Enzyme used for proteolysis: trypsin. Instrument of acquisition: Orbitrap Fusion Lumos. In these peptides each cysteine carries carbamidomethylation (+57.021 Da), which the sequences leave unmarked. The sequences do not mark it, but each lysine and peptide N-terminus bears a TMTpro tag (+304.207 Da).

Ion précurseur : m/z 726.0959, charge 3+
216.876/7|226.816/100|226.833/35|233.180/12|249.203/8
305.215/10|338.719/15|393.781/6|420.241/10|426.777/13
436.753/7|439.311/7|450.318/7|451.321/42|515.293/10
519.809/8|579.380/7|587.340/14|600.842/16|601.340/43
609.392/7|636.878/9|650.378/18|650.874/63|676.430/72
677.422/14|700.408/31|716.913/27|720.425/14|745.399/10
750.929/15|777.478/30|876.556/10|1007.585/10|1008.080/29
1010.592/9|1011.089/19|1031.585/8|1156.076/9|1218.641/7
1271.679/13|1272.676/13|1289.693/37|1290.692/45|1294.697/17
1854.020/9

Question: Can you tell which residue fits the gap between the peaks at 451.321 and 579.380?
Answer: The match is glutamine (Q): gap 128.059, residue mass 128.059.

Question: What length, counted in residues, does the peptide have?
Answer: 11 residues in total.

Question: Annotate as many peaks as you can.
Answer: 451.321 (y1 +K); 579.380 (y2 +Q); 676.430 (y3 +P); 338.719 (y3²⁺); 777.478 (y4 +T); 876.556 (y5 +V); 426.777 (b2²⁺ +KN[Deamidated]); 519.809 (b4²⁺ +EG); 601.340 (b5²⁺ +Y); 650.874 (b6²⁺ +V); 700.408 (b7²⁺ +V); 750.929 (b8²⁺ +T); 720.425 (prec-NH3³⁺); 305.215 (intact tag)

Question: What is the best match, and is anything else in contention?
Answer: KN[Deamidated]EGYVVTPQK
Certainty: almost certain, 99%
Other contenders: none

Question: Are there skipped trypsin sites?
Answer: 1, on the C-terminal side of K1.

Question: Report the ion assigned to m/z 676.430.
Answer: It is y3 at m/z 676.430: the last 3 residues (PQK), charge 1+.

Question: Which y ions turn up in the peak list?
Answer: y1, y2, y3, y4 and y5.

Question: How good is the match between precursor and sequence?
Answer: Calculated m/z: 726.0980; error: -2.9 ppm.